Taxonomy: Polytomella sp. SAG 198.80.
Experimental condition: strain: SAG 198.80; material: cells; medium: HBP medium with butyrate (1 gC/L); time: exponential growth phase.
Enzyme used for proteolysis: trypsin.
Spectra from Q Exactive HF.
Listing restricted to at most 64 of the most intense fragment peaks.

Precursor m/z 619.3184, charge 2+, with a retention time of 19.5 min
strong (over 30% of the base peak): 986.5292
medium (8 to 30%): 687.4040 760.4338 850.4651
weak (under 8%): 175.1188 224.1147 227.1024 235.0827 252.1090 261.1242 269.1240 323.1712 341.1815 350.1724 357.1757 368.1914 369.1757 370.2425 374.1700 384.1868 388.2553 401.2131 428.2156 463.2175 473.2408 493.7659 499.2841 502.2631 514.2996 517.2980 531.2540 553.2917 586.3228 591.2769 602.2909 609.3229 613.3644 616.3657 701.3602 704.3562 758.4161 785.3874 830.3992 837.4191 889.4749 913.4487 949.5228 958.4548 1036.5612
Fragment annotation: 175.1188 is y1 | 224.1147 is a2 | 227.1024 is int(PE) | 235.0827 is b2-NH3 | 252.1090 is b2 | 374.1700 is int(PEF) | 384.1868 is y3-NH3 | 401.2131 is y3 | 473.2408 is int(PEFV) | 493.7659 is y8 2+ | 514.2996 is y4 | 553.2917 is y9-H2O 2+ | 586.3228 is int(PEFVL) | 613.3644 is y5 | 760.4338 is y6 | 837.4191 is b7 | 889.4749 is y7 | 986.5292 is y8
Likeliest peptide: NHPEFVLPER
Estimated probability: 99%
Could also be: -
Calculated mass: 1236.6251 Da
Error: -2.3 ppm
Share of listed intensity explained: 63%
Backbone bonds with an ion: 7 of 9
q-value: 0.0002
Protein: malate synthase (PPAR00522_LOCUS13351, A0A7S0V1W2)
Residues the ladder does not order: N1-H2, P8-E9
Looks chimeric with: QASVYAVEQIK, 2+, precursor 618.34. Ions: 388.2553 is y3 | 517.2980 is y4 | 616.3657 is y5 | 687.4040 is y6 | 850.4651 is y7 | 1036.5612 is y9